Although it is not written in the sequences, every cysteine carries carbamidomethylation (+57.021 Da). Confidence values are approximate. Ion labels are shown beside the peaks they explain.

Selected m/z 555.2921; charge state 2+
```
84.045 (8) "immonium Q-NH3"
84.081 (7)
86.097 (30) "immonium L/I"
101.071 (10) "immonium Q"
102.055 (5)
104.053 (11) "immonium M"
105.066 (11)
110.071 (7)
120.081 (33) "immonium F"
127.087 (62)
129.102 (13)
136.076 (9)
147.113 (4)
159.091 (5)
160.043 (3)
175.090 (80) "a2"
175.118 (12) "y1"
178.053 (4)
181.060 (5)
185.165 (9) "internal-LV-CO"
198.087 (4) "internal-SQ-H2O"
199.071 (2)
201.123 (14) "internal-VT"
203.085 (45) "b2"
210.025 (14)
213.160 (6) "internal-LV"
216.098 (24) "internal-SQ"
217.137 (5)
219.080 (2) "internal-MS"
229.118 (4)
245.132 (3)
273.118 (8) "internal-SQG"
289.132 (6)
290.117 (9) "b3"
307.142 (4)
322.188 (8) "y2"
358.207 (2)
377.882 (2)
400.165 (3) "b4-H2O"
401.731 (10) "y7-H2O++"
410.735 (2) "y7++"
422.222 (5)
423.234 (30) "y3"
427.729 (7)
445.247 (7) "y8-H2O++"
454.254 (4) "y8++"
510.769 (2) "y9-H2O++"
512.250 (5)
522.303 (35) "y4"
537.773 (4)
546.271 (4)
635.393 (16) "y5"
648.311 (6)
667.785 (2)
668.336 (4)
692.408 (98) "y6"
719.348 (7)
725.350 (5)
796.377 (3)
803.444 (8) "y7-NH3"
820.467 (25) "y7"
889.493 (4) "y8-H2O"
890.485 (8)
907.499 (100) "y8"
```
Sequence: AMSQGLVTFR (99%)
PTMs: none; Elemental formula: C48H80N14O14S; Theoretical neutral mass: 1108.5699 Da; Mass error: -0.2 ppm; Explained intensity: 73%; Backbone bonds with an ion: 8 of 9

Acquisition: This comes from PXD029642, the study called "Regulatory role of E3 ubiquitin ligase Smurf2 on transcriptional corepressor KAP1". The sample originates from Homo sapiens. Conditions of this sample: strain: HEK293T; material: cells; genotype: FLAG-KAP1 overexpression. Digestion protease: trypsin. Spectra were acquired by HCD fragmentation; the instrument was Q Exactive.